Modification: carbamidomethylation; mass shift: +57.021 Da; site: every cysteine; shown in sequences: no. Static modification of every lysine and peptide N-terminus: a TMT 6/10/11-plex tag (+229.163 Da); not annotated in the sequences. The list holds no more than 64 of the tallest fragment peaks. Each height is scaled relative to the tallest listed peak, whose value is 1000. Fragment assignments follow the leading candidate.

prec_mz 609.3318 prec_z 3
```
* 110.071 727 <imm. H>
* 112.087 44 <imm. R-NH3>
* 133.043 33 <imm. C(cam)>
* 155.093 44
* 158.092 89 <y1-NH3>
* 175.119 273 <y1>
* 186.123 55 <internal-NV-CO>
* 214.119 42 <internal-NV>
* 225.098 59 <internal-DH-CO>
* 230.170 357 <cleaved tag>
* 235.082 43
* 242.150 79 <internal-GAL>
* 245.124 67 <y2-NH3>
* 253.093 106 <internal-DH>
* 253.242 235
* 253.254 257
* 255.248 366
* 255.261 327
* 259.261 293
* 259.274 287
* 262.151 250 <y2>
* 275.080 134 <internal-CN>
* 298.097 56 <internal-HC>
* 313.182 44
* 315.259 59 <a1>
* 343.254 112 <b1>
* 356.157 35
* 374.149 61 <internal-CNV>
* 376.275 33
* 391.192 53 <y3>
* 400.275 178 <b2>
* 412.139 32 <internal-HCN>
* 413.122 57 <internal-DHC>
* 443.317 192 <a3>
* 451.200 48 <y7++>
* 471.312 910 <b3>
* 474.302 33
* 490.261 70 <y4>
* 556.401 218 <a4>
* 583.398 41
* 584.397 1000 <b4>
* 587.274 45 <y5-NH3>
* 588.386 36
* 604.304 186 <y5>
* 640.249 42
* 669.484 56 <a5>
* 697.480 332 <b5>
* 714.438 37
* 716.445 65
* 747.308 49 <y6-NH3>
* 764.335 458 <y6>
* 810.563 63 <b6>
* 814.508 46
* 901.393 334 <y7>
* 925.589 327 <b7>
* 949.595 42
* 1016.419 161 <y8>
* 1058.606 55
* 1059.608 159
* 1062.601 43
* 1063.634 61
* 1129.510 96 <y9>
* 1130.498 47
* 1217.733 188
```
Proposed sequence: LGALILDHCNVESR, 0.99
Modifications: only the fixed ones | Formula: C75[13C]4H133N22[15N]O24S | Calculated mass: 1824.9719 Da | Precursor mass error: +0.9 ppm | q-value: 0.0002 | Measured neutral mass: 1824.974 Da | Order taken from the database: none

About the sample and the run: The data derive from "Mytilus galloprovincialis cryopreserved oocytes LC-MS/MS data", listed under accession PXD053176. The origin of the sample is Mytilus galloprovincialis. The protease here was trypsin. Data acquired on LTQ Orbitrap Elite.